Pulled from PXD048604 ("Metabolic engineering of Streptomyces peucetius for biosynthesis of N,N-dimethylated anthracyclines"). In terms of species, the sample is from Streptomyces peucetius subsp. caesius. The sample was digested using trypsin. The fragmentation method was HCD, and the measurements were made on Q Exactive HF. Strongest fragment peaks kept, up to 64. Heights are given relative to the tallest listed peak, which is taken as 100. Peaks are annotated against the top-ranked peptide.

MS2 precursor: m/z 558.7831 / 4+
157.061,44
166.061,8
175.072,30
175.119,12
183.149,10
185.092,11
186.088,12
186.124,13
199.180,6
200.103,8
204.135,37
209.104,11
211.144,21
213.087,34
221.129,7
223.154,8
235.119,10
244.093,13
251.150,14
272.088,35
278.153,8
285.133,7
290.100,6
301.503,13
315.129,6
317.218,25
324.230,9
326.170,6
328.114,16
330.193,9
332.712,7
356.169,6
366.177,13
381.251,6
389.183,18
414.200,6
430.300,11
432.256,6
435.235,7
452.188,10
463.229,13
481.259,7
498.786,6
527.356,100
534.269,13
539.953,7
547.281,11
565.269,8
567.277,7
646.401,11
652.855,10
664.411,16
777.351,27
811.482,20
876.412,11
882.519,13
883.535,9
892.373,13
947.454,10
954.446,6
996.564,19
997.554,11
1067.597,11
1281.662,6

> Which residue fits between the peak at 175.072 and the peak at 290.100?
The spacing comes out at 115.028. That corresponds to aspartate (D), residue mass 115.027.

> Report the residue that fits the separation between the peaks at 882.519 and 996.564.
With a residue mass of 114.043, asparagine (N) matches the gap of 114.045.

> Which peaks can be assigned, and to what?
204.135 y2, 317.218 y3, 430.300 y4, 527.356 y5, 664.411 y6, 332.712 y6 2+, 811.482 y7, 882.519 y8, 996.564 y9, 498.786 y9 2+, 1067.597 y10, 539.953 y16 3+, 175.072 b2, 290.100 b3, 186.124 y2-H2O, 157.061 b2-H2O, 272.088 b3-H2O, 183.149 int(PL-CO), 185.092 int(DP-CO), 186.088 int(AN), 200.103 int(AAG), 209.104 int(HA), 211.144 int(PL), 213.087 int(DP), 223.154 int(IH-CO), 235.119 int(HP), 244.093 int(AGD), 251.150 int(IH), 285.133 int(FH), 315.129 int(AAGD), 324.230 int(PLL), 326.170 int(PDI), 328.114 int(DPD), 356.169 int(AFH), 366.177 int(DIH), 381.251 int(PLLG), 463.229 int(PDIH), 534.269 int(PDIHA)

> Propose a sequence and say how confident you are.
SSDPDIHAAGDVANAFHPLLGK (confidence 99%)

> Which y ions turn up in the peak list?
y2, y3, y4, y5, y6, y7, y8, y9, y10 and y16.